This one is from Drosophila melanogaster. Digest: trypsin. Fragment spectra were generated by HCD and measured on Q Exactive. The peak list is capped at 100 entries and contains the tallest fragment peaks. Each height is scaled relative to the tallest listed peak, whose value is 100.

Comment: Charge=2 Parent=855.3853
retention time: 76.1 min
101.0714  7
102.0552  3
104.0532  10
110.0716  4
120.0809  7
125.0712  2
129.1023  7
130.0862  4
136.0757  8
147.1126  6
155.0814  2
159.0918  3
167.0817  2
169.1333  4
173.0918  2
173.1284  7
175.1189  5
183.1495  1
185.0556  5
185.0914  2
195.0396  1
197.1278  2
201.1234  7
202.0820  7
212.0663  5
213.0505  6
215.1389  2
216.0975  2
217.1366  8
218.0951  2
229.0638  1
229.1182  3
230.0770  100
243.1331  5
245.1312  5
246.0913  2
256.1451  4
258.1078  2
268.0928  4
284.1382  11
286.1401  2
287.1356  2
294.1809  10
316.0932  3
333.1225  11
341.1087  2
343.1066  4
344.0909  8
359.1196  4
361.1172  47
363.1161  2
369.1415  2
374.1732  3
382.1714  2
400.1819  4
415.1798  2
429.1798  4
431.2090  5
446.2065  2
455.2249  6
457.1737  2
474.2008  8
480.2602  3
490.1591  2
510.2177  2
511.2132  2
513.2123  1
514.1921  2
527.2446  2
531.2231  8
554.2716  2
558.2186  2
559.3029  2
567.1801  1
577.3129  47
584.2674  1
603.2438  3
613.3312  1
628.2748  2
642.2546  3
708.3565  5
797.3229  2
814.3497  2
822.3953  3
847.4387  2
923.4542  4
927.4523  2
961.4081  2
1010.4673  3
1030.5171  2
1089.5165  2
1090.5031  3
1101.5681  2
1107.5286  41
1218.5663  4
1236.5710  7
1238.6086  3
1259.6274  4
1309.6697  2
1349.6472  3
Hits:
1. DNMLEPSTNMPWFK [99%]
Monoisotopic mass: 1708.7589 Da; Matched intensity: 76%; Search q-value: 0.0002; Protein: Elongation factor 1-alpha 1 (eEF1alpha1, P08736); Protein positions: 199-212; Species: Drosophila melanogaster; Neutral mass: 1708.756 Da
Ion assignments:
102.0552	imm E
104.0532	imm M
120.0809	imm F
129.1023	y1-H2O
130.0862	y1-NH3
147.1126	y1
159.0918	imm W
167.0817	int(PS-H2O)
185.0914	int(PS)
202.0820	a2
212.0663	b2-H2O
213.0505	b2-NH3
215.1389	int(LE-CO)
216.0975	int(TN)
217.1366	int(ML-CO)
218.0951	int(NM-CO)
230.0770	b2
243.1331	int(LE)
245.1312	int(ML)
246.0913	int(NM)
256.1451	int(PW-CO)
284.1382	int(PW)
286.1401	int(PST)
294.1809	y2
333.1225	a3
343.1066	b3-H2O
344.0909	b3-NH3
361.1172	b3
374.1732	int(MLE)
400.1819	int(PSTN)
415.1798	int(MPW)
431.2090	int(PWF)
446.2065	a4
457.1737	b4-NH3
474.2008	b4
480.2602	y3
531.2231	int(PSTNM)
554.2716	y9 2+
559.3029	y4-H2O
577.3129	y4
603.2438	b5
628.2748	int(PSTNMP)
708.3565	y5
822.3953	y6
1010.4673	y8
1089.5165	y9-H2O
1090.5031	y9-NH3
1107.5286	y9
1218.5663	y10-H2O
1236.5710	y10
1349.6472	y11